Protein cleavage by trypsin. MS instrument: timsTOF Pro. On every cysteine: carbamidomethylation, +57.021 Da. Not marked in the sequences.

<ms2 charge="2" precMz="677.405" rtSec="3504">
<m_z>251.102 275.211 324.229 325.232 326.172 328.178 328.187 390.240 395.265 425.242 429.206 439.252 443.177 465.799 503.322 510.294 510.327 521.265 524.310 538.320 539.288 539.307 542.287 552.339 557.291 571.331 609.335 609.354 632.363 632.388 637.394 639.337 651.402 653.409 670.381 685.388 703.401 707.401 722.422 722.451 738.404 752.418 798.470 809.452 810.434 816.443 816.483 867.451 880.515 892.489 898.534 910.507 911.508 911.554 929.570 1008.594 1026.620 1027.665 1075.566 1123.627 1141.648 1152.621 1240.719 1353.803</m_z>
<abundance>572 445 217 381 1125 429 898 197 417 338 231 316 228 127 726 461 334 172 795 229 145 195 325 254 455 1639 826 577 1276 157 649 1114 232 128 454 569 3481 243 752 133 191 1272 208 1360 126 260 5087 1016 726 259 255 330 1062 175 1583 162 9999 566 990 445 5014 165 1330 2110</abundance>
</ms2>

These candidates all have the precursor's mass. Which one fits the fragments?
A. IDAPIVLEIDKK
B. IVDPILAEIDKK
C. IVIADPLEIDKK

B, peptide IVDPILAEIDKK. Matched b and y ions: 8 for A, 16 for B and 9 for C.

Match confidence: near certain
Peak labels:
275.211,y2
324.229,int PIL
326.172,int DPI
328.187,b3
390.240,y3
395.265,int PILA
425.242,b4
503.322,y4
510.327,a5
524.310,int PILAE
538.320,b5
571.331,y10++
632.363,y5
637.394,int PILAEI
651.402,b6
685.388,y6-H2O
703.401,y6
722.451,b7
798.470,y7-H2O
816.483,y7
911.554,y8-H2O
929.570,y8
1026.620,y9
1123.627,y10-H2O
1141.648,y10
1240.719,y11
1353.803,p